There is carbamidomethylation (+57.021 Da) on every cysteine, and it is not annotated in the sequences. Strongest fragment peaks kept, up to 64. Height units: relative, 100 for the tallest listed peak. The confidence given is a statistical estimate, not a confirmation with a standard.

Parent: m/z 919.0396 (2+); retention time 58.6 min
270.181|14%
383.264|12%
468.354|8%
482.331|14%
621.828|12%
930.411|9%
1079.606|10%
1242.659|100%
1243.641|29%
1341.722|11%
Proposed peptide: IGVLLVPPVAYYLTYR, 90%
Mods: none
Elemental formula: C91H141N19O21
Share of listed intensity explained: 68%
Species: Amycolatopsis mediterranei
Neutral mass: 1836.065 Da
Order taken from the database: I1-V3, P7-R16
Fragment assignments:
270.181|14% "b3"
383.264|12% "b4"
468.354|8% "?"
482.331|14% "?"
621.828|12% "y10++"
930.411|9% "?"
1079.606|10% "?"
1242.659|100% "y10"
1243.641|29% "?"
1341.722|11% "y11"

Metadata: The origin of the sample is Amycolatopsis mediterranei S699. enzyme=trypsin. For these measurements the instrument was Q Exactive.